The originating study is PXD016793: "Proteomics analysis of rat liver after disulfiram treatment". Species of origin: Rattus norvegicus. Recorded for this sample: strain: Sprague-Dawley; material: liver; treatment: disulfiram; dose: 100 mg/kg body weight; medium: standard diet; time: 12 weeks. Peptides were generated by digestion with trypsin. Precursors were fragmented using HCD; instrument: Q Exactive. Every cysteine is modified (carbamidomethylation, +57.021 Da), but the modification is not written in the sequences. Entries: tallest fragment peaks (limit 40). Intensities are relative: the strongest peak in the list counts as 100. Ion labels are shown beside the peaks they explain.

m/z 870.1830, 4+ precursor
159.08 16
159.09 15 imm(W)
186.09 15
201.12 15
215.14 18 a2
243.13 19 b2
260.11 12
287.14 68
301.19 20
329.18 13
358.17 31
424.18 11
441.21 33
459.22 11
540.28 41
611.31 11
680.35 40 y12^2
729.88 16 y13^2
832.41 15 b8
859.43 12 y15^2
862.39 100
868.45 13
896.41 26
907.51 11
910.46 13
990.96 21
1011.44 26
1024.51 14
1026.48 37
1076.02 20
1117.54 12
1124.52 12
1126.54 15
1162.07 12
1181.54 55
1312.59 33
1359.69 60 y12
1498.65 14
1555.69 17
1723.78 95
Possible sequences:
1. IETSSSQVAEGQTLDLTCVVPGQAHAQVTWHK (confidence 60%)
Precursor neutral mass: 3476.703 Da